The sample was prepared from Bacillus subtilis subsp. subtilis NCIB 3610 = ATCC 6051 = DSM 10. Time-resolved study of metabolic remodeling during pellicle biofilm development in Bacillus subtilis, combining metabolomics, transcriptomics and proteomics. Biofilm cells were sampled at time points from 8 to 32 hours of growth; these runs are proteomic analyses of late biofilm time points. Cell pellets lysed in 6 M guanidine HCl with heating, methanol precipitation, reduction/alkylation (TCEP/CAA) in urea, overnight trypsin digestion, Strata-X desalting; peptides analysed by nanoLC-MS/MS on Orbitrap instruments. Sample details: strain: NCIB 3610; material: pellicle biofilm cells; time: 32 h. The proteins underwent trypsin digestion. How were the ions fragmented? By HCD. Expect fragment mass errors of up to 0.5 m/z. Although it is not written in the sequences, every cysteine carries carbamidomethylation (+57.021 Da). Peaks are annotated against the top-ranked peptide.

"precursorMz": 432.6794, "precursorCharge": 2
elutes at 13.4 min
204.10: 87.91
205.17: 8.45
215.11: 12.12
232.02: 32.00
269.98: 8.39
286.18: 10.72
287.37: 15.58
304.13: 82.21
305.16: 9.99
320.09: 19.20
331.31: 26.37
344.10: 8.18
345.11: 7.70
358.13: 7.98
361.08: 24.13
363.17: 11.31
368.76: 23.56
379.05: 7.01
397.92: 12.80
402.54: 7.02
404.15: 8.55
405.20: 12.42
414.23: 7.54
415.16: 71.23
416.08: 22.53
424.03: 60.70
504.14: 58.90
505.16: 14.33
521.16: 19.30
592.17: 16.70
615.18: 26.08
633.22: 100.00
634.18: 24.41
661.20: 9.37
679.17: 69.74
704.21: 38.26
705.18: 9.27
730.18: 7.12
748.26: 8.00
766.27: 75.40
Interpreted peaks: 304.13 y2; 504.14 y4; 633.22 y5; 704.21 y6; 232.02 b2; 361.08 b3; 415.16 y3-H2O; 615.18 y5-H2O; 414.23 b4-H2O; 204.10 a2; 404.15 a4; 424.03 precursor-H2O^2; 505.16 y4 13C; 634.18 y5 13C; 705.18 y6 13C
Shortlist:
1. CAEAEER, 98%
Calculated mass: 863.3443 Da; Intensity explained: 60%; Bond coverage: 4 of 6; Protein's organism: Bacillus subtilis; Observed mass: 863.344 Da